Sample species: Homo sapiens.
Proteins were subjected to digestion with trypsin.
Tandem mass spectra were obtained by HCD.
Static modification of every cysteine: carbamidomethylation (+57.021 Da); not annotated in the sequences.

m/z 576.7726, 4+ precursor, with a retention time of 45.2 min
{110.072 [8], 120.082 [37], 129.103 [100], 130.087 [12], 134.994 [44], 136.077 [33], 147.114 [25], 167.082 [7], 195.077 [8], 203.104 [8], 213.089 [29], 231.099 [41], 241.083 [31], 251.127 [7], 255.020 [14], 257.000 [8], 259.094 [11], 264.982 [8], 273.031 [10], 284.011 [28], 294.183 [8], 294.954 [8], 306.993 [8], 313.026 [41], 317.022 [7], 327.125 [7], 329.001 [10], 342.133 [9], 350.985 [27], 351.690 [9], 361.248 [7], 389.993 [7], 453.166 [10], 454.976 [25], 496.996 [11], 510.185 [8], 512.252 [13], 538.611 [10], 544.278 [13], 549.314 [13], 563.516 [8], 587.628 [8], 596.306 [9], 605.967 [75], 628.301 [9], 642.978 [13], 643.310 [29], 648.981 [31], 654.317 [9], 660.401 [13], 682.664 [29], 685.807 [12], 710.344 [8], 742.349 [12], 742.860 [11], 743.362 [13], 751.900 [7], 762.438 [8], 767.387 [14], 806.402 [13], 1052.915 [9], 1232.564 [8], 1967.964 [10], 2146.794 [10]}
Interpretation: EETEGFKIDTMGTYHGM[+15.9949]TLK (prob. 70%); alternatively EETEGFKIDTM[+15.9949]GTYHGMTLK (prob. 25%)
Measured neutral mass: 2303.061 Da
Matched peaks under the best match:
y1-18	129.10
y16(3+)	605.97
a2	231.10
F immonium	120.08
Y immonium	136.08
b2-18	241.08
y17(3+)	648.98
y18(3+)	682.66
y1	147.11
y14(2+)	806.40
y9(2+)	512.25
y13(2+)	742.35
y1-17	130.09
y12(2+)	685.81
b2	259.09
b3-18	342.13
y11(2+)	628.30
H immonium	110.07
y3	361.25